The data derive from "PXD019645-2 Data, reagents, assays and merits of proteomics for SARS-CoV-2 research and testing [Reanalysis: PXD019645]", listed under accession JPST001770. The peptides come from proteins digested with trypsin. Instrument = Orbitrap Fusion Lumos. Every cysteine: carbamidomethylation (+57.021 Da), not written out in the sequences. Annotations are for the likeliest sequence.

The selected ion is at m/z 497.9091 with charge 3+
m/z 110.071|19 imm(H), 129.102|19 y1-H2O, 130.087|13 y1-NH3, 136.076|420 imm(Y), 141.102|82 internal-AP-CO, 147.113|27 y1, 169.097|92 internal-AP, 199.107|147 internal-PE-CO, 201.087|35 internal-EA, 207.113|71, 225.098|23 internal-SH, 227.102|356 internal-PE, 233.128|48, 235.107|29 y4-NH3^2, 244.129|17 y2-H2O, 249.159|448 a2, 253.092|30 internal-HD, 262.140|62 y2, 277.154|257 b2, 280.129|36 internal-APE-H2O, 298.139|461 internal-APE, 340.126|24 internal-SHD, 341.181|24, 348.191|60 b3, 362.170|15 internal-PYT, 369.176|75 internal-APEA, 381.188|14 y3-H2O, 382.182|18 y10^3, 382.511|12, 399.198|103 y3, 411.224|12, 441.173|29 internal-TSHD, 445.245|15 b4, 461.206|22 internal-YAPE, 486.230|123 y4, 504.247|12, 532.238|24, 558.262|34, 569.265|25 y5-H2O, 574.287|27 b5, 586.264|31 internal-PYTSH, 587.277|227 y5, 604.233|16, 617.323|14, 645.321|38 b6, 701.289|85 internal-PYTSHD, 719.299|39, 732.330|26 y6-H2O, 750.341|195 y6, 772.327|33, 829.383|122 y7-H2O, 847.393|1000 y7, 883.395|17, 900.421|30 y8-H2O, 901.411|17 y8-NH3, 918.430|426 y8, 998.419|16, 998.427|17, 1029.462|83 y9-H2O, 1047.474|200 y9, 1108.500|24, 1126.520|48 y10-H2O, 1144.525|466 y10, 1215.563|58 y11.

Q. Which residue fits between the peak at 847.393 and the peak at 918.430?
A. The difference is 71.037, which corresponds to alanine (A), residue mass 71.037.

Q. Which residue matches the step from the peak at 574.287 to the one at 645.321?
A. The match is alanine (A): gap 71.034, residue mass 71.037.

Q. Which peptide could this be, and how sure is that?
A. IYAPEAPYTSHDK (99%)